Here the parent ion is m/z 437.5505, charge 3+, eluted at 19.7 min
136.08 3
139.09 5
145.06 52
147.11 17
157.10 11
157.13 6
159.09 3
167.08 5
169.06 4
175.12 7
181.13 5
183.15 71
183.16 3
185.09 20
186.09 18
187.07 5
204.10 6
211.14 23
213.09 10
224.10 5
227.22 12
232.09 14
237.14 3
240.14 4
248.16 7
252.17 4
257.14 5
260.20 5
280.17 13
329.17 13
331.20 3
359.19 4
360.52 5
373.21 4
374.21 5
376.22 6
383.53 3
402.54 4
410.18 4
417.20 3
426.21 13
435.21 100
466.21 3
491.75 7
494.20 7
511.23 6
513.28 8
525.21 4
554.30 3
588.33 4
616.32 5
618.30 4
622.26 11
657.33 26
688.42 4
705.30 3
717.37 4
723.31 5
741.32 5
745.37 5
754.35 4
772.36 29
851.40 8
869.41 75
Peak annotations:
y_8^2 435.21
y_8 869.41
int PL-CO 183.15
b_2 145.06
y_7 772.36
y_6 657.33
int PL 211.14
int SP 185.09
y_1 147.11
b_3 232.09
y_6^2 329.17
y_8-H2O^2 426.21
int SP-CO 157.10
int PN[Deamidated]GSHQ 622.26
int PN[Deamidated] 213.09
y_8-H2O 851.40
y_4 513.28
y_2 248.16
y_9^2 491.75
int PN[Deamidated]GSH 494.20
y_3 376.22
a_3 204.10
int SP-H2O 167.08
y_4^2 257.14
y_10^3 360.52
y_3-NH3 359.19
int GSHQ 410.18
y_7-H2O 754.35
Possible peptides:
1) SGSPLPN[Deamidated]GSHQTK	99%
Mods: deamidation on N7
Molecular formula: C54H87N17O21
Calculated mass: 1309.6262 Da
Precursor mass error: +2.6 ppm
Share of listed intensity explained: 75%
Bond coverage: 10 of 12
Protein: Chromosomal protein D1 (si:ch211-288g17.3, A3KPI6)
Position in protein: 8-20
Protein's organism: Danio rerio
Observed mass: 1309.630 Da
Residues the ladder does not order: S1-G2, G8-S9

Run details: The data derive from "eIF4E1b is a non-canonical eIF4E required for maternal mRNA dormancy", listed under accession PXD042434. The sample was prepared from Danio rerio. Proteins were cut into peptides with trypsin. Peptides were fragmented with HCD.